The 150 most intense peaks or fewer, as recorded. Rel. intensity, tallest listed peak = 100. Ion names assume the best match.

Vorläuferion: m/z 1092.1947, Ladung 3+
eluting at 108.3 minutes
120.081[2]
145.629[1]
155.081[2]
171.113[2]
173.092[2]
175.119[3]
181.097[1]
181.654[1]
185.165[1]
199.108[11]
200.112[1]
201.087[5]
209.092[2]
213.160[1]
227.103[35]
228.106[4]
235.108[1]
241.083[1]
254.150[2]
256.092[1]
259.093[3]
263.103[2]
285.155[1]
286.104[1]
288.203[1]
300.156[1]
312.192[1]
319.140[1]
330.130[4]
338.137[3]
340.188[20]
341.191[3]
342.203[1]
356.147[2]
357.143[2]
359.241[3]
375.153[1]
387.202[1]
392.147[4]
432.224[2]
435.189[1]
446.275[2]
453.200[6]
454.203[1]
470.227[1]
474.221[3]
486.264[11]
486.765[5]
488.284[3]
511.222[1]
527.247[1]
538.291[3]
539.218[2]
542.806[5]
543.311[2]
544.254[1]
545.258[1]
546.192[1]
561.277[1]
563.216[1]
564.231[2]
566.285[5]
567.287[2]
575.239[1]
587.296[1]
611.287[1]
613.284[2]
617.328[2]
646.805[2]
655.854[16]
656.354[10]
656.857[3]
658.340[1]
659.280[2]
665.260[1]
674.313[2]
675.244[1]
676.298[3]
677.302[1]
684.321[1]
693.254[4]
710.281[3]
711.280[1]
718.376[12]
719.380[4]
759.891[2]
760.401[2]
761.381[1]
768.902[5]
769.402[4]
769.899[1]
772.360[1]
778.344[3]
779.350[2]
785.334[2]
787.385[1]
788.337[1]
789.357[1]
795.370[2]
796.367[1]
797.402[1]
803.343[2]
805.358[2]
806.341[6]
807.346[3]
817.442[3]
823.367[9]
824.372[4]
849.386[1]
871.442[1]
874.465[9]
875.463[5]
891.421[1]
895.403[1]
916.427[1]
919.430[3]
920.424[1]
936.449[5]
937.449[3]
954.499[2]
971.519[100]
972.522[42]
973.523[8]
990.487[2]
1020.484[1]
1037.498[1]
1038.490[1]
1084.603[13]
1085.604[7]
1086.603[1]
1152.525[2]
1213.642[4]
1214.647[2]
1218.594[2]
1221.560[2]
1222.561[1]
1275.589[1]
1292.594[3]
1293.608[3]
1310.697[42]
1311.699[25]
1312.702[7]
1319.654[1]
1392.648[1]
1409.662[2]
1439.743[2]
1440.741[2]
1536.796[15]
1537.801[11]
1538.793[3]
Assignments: 175.119 [y1]; 288.203 [y2]; 359.241 [y3]; 488.284 [y4]; 617.328 [y5]; 718.376 [y6]; 817.442 [y7]; 874.465 [y8]; 971.519 [y9]; 486.264 [y9^2]; 1084.603 [y10]; 542.806 [y10^2]; 1213.642 [y11]; 1310.697 [y12]; 655.854 [y12^2]; 1439.743 [y13]; 1536.796 [y14]; 768.902 [y14^2]; 263.103 [b2]; 392.147 [b3]; 539.218 [b4]; 710.281 [b6]; 823.367 [b7]; 936.449 [b8]; 1037.498 [b9]; 1152.525 [b10]; 1409.662 [b13]; 954.499 [y9-NH3]; 759.891 [y14-H2O^2]; 693.254 [b6-NH3]; 805.358 [b7-H2O]; 806.341 [b7-NH3]; 919.430 [b8-NH3]; 1292.594 [b12-H2O]; 1392.648 [b13-NH3]; 235.108 [a2]; 511.222 [a4]; 795.370 [a7]; 155.081 [int(PG)]; 171.113 [int(AV)]; 173.092 [int(AE-CO)]; 199.108 [int(EP-CO)]; 201.087 [int(AE)]; 209.092 [int(EP-H2O)]; 227.103 [int(EP)]; 241.083 [int(EE-H2O)]; 254.150 [int(PGV)]; 259.093 [int(EE)]; 285.155 [int(GNI)]; 300.156 [int(VAE)]; 319.140 [int(FGN)]; 330.130 [int(AEE)]; 338.137 [int(EEP-H2O)]; 340.188 [int(PEL)]; 356.147 [int(EEP)]; 375.153 [int(TDSA)]; 432.224 [int(FGNI)]; 453.200 [int(EPEP)]; 566.285 [int(PEPEL)]; 613.284 [int(PGVTEE)]; 120.081 [Imm-F]; 200.112 [int(EP-CO) 13C]; 228.106 [int(EP) 13C]; 341.191 [int(PEL) 13C]; 454.203 [int(EPEP) 13C]; 486.765 [y9^2 13C]; 543.311 [y10^2 13C]; 567.287 [int(PEPEL) 13C]; 656.354 [y12^2 13C]; 656.857 [y12^2 13C2]; 711.280 [b6 13C]; 719.380 [y6 13C]; 769.402 [y14^2 13C]; 769.899 [y14^2 13C2]; 796.367 [a7 13C]; 807.346 [b7-NH3 13C]; 824.372 [b7 13C]; 875.463 [y8 13C]; 937.449 [b8 13C]; 972.522 [y9 13C]; 973.523 [y9 13C2]; 1085.604 [y10 13C]; 1086.603 [y10 13C2]; 1214.647 [y11 13C]; 1293.608 [b12-H2O 13C]; 1311.699 [y12 13C]; 1312.702 [y12 13C2]; 1440.741 [y13 13C]; 1537.801 [y14 13C]; 1538.793 [y14 13C2]
Suggested sequence: FDEFGNIITDSAVAEEPEPELPGVTEEALR
Probability correct: 99%
Modifications: none
Elemental formula: C144H220N34O53
Calculated mass: 3273.5565 Da
Explained intensity: 87%
Bonds covered: 23 of 29
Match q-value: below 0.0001
Protein match: Polyketide synthase Pks13 (pks13, I6X8D2)
Location: 577-606
Observed mass: 3273.562 Da

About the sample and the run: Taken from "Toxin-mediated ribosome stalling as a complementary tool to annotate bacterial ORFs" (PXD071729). The sample was taken from Mycobacterium tuberculosis H37Rv. The digestion used trypsin. Mass spectrometer used: Orbitrap Eclipse.